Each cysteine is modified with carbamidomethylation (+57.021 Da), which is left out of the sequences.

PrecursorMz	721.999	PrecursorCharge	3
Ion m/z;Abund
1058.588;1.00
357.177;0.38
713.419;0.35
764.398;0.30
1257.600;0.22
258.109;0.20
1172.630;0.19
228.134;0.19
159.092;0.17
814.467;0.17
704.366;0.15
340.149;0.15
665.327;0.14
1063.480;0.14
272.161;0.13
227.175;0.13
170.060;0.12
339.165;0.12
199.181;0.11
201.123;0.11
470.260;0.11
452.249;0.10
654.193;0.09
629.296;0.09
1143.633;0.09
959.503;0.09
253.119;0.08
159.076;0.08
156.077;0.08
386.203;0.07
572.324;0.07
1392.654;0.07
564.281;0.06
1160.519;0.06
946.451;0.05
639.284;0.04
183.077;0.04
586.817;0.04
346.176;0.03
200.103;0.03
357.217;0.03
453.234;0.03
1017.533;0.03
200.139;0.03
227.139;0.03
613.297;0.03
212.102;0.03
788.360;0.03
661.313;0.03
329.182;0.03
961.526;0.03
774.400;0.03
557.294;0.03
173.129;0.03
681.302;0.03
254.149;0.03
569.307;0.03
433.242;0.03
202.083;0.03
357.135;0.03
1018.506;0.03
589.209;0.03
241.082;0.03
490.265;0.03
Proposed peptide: AQEDNTITDISSDLYDHAR - 90%
Modified residues: none
Elemental formula: C89H138N26O37
Calculated mass: 2162.9716 Da
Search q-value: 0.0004
Source protein: Transient receptor potential cation channel subfamily M member-like 2 (TRPM2, A7T1N0)
Species: Nematostella vectensis
Measured neutral mass: 2162.975 Da
Matched peaks: {"661.31": "y5", "774.40": "y6", "1063.48": "y9", "1392.65": "y12", "200.10": "b2", "183.08": "b2-NH3"}

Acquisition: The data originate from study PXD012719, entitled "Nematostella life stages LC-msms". Species sampled: Nematostella vectensis. The proteins underwent trypsin digestion. The instrument in this experiment was Q Exactive. Fragment m/z values are singly charged equivalents where a charge could be assigned, and as recorded otherwise.